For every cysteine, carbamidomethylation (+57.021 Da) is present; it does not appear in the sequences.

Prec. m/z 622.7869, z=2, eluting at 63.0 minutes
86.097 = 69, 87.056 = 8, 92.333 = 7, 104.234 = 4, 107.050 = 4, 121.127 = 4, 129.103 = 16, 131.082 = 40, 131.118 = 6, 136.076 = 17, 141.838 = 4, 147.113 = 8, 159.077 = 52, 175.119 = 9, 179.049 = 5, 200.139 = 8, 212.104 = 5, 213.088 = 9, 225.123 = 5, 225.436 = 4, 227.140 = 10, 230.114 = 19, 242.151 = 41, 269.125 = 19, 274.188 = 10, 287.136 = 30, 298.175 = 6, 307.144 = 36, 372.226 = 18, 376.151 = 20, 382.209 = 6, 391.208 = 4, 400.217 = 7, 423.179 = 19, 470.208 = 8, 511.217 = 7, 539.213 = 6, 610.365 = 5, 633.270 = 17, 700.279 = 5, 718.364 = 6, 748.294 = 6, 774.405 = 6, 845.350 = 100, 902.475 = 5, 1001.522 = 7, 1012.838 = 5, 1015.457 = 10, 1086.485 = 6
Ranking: {"SAAGLPDYYCK": "firm, 99%"}
Precursor error: +4.0 ppm | Share of listed intensity explained: 80% | Taxon: Mus musculus | Stretches of unproven order: S1-A2
Ions assigned: 147.113 y1, 307.144 y2, 470.208 y3, 633.270 y4, 748.294 y5, 845.350 y6, 423.179 y6^2, 1015.457 y8, 1086.485 y9, 159.077 b2, 230.114 b3, 287.136 b4, 400.217 b5, 129.103 y1-H2O, 212.104 b3-H2O, 269.125 b4-H2O, 382.209 b5-H2O, 131.082 a2, 372.226 a5, 213.088 int(PD), 242.151 int(AGL), 376.151 int(PDY), 539.213 int(PDYY), 86.097 immonium L/I, 136.076 immonium Y

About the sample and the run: The biological source of the sample is Mus musculus. Conditions of this sample: strain: A20; tumor type: B cell lymphoma; extract: membrane-enriched fraction. The proteins underwent trypsin digestion. Fragmentation by HCD; spectra measured on Q Exactive.